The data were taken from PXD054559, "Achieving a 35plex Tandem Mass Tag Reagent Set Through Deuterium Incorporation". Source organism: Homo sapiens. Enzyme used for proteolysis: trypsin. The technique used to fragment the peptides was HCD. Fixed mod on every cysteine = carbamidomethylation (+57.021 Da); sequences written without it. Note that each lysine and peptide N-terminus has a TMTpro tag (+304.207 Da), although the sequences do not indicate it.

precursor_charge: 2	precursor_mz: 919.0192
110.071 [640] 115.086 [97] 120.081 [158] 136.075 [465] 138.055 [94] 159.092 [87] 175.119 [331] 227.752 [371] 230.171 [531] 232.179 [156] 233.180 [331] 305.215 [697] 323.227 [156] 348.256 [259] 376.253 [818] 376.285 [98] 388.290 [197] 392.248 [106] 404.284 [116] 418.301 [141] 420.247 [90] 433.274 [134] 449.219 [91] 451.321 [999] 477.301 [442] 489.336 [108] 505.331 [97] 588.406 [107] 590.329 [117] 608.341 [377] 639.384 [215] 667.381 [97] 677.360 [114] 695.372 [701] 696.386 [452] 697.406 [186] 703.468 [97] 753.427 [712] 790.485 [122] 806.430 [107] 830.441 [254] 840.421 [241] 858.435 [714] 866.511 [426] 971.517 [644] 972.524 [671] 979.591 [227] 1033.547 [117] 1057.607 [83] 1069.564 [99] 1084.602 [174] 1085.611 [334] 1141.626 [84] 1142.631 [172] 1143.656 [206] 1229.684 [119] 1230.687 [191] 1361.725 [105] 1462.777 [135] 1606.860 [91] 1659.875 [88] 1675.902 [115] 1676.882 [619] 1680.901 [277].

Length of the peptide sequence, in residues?
Residues: 12.

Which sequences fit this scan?
  ATMSYLLGGGMK: 99%

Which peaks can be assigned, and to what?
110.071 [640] [?] 115.086 [97] [?] 120.081 [158] [?] 136.075 [465] [Imm-Y] 138.055 [94] [?] 159.092 [87] [?] 175.119 [331] [?] 227.752 [371] [?] 230.171 [531] [?] 232.179 [156] [?] 233.180 [331] [?] 305.215 [697] [cleaved tag] 323.227 [156] [?] 348.256 [259] [a1] 376.253 [818] [b1] 376.285 [98] [?] 388.290 [197] [?] 392.248 [106] [?] 404.284 [116] [?] 418.301 [141] [?] 420.247 [90] [?] 433.274 [134] [?] 449.219 [91] [?] 451.321 [999] [y1] 477.301 [442] [b2] 489.336 [108] [?] 505.331 [97] [?] 588.406 [107] [?] 590.329 [117] [b3-18] 608.341 [377] [b3] 639.384 [215] [y3] 667.381 [97] [a4] 677.360 [114] [b4-18] 695.372 [701] [b4] 696.386 [452] [?] 697.406 [186] [?] 703.468 [97] [?] 753.427 [712] [y5] 790.485 [122] [?] 806.430 [107] [?] 830.441 [254] [a5] 840.421 [241] [b5-18] 858.435 [714] [b5] 866.511 [426] [y6] 971.517 [644] [b6] 972.524 [671] [b6 13C] 979.591 [227] [y7] 1033.547 [117] [?] 1057.607 [83] [?] 1069.564 [99] [?] 1084.602 [174] [b7] 1085.611 [334] [?] 1141.626 [84] [b8] 1142.631 [172] [?] 1143.656 [206] [?] 1229.684 [119] [y9] 1230.687 [191] [?] 1361.725 [105] [?] 1462.777 [135] [?] 1606.860 [91] [?] 1659.875 [88] [?] 1675.902 [115] [?] 1676.882 [619] [?] 1680.901 [277] [?].